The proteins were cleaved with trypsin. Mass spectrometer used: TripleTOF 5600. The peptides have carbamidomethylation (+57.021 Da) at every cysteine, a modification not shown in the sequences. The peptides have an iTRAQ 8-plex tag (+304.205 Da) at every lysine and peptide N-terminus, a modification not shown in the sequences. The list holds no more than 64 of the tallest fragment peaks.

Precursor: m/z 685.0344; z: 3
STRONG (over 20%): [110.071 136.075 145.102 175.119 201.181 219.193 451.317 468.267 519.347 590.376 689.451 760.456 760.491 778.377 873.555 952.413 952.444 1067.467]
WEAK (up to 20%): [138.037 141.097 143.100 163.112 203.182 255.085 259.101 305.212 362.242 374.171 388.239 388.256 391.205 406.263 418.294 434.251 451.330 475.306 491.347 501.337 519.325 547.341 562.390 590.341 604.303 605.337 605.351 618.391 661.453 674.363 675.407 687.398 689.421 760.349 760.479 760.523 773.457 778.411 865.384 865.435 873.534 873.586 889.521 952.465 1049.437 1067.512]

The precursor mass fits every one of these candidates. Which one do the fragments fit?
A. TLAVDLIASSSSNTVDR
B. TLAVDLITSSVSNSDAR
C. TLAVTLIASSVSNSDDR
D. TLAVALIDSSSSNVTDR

Choice D, TLAVALIDSSSSNVTDR.

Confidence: near certain
Annotation: 175.119 = y1, 604.303 = y5, 778.377 = y7, 865.384 = y8, 952.444 = y9, 1067.467 = y10, 406.263 = b1, 519.347 = b2, 590.376 = b3, 689.451 = b4, 760.491 = b5, 873.586 = b6, 374.171 = y3-NH3, 760.349 = y7-H2O, 1049.437 = y10-H2O, 501.337 = b2-H2O, 491.347 = a2, 562.390 = a3, 305.212 = cleaved tag